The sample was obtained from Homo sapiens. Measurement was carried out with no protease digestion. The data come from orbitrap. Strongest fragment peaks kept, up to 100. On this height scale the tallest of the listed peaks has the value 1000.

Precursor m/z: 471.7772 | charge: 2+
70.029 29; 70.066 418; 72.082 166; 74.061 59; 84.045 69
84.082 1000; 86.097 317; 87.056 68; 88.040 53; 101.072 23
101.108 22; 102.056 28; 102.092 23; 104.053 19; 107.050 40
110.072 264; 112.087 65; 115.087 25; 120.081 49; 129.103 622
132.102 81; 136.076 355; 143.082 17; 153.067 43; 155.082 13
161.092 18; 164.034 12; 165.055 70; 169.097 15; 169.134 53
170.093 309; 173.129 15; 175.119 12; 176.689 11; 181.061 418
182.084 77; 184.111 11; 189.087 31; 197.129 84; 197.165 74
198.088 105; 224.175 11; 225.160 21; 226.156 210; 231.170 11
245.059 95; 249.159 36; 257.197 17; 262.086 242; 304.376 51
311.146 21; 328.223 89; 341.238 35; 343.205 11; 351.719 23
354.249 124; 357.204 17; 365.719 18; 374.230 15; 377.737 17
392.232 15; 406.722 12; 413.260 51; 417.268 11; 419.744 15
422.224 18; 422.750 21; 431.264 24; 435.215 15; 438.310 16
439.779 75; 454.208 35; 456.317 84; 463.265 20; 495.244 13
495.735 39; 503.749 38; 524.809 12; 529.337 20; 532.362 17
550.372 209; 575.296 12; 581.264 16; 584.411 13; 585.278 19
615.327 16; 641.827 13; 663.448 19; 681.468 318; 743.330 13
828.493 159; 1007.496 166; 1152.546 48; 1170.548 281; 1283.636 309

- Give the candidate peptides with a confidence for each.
  NM[Oxidation]PKKPVL
Chance of being right: 99%

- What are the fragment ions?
  70.066 = imm. P, 72.082 = imm. V, 84.082 = imm. K-NH3, 86.097 = imm. L/I, 87.056 = a1, 101.108 = imm. K, 104.053 = imm. M, 132.102 = y1, 198.088 = b2-CH4SO, 231.170 = y2, 245.059 = b2-NH3, 262.086 = b2, 328.223 = y3, 341.238 = y6++, 354.249 = internal PKK, 438.310 = y4-H2O, 439.779 = parent-CH4SO++, 456.317 = y4, 463.265 = parent-NH3++, 550.372 = internal PKKPV, 584.411 = y5, 615.327 = b5, 681.468 = y6, 828.493 = y7

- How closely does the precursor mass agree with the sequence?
  Using the theoretical m/z of 471.7757, one obtains an error of +3.2 ppm.

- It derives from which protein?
  Cytoskeleton-associated protein 2 (CKAP2, Q8WWK9), residues 169 to 176.